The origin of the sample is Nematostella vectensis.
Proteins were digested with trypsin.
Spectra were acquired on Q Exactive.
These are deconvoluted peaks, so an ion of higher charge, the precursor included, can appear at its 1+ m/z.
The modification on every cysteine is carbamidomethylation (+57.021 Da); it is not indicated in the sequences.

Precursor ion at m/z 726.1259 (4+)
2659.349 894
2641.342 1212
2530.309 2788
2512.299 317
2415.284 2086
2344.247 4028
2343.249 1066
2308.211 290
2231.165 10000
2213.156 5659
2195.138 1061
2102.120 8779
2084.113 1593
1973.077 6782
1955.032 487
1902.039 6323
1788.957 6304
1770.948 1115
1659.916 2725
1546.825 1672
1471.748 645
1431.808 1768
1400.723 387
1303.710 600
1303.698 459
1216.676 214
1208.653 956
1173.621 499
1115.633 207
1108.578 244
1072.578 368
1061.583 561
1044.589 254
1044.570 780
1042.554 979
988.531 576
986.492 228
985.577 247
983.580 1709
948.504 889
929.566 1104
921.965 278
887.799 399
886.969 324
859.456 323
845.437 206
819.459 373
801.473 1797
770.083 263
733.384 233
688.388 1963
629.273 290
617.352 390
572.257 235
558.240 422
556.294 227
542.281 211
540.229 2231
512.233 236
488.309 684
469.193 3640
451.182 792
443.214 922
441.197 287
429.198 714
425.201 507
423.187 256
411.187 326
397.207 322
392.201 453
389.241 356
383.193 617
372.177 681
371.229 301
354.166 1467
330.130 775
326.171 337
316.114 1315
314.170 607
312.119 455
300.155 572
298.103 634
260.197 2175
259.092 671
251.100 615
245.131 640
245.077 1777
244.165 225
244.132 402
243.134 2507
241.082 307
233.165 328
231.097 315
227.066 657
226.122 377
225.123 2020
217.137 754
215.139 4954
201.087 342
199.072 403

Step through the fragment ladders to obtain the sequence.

Taking the precursor at m/z 726.1259 with its charge of 4+, we get a neutral mass of 2900.474 Da.

y ladder, starting at 19.018 for water plus a proton, read from the C-terminus:
y2 260.197: +241.179 = perhaps K + L/I (order unknown)
y3 389.241: +129.044 = E
y4 488.309: +99.068 = V
y5 617.352: +129.043 = E
y6 688.388: +71.036 = A
y7 801.473: +113.085 = L/I
y8 929.566: +128.093 = K
y9 1044.589: +115.023 = D
y10 1115.633: +71.044 = A
y11 1216.676: +101.043 = T
y12 1303.710: +87.034 = S
y13 1431.808: +128.098 = K
y14 1546.825: +115.017 = D
y15 1659.916: +113.091 = L/I
y16 1788.957: +129.041 = E
y17 1902.039: +113.082 = L/I
y18 1973.077: +71.038 = A
y19 2102.120: +129.043 = E
y20 2231.165: +129.045 = E
y21 2344.247: +113.082 = L/I
y22 2415.284: +71.037 = A
y23 2530.309: +115.025 = D
y24 2659.349: +129.040 = E
From the final y ion to the full peptide (MH+): 242.13 = perhaps E + L/I, or K + N (order unknown)

b ions in order from the N-terminus, measured from a proton (1.007):
b2 243.134: +242.127 = perhaps E + L/I, or K + N (order unknown)
b3 372.177: +129.043 = E
b 558.240: +186.063 = perhaps W, or A + D, or E + G (order unknown)

Combined: <gap 242.127>EDALEEALELDKSTADKLAEVE<gap 241.179>. These steps give only the mass of each gap. L is written for L/I.

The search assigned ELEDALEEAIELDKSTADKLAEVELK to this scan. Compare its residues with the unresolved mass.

242.127 = EL (calculated 242.127)
241.179 = LK (calculated 241.179)
Total: 2900.475 Da calculated, 2900.474 Da from the precursor.

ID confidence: near certain, 99%
Assignments: internal EA = 201.087, a2 = 215.139, b2-H2O = 225.123, internal ED-H2O = 227.066, internal EE-CO = 231.097, internal EE-H2O = 241.082, b2 = 243.134, internal ED = 245.077, internal EE = 259.092, y2 = 260.197, internal EDA-H2O = 298.103, internal DAL = 300.155, internal EEA-H2O = 312.119, internal ALE = 314.170, internal EDA = 316.114, internal EEA = 330.130, b3-H2O = 354.166, y3-H2O = 371.229, b3 = 372.177, y3 = 389.241, internal LEDA = 429.198, internal ALEE = 443.214, b4-H2O = 469.193, y4 = 488.309, b5-H2O = 540.229, b5 = 558.240, y5 = 617.352, y6 = 688.388, y7 = 801.473, y8 = 929.566, y19-H2O(2+) = 1042.554, y9 = 1044.589, y10 = 1115.633, y11 = 1216.676, y12 = 1303.710, y13 = 1431.808, y14 = 1546.825, y15 = 1659.916, y16-H2O = 1770.948, y16 = 1788.957, y17 = 1902.039, y18 = 1973.077, y19-H2O = 2084.113, y19 = 2102.120, y20-H2O = 2213.156, y20 = 2231.165, y21 = 2344.247, y22 = 2415.284, y23-H2O = 2512.299, y23 = 2530.309, y24-H2O = 2641.342, y24 = 2659.349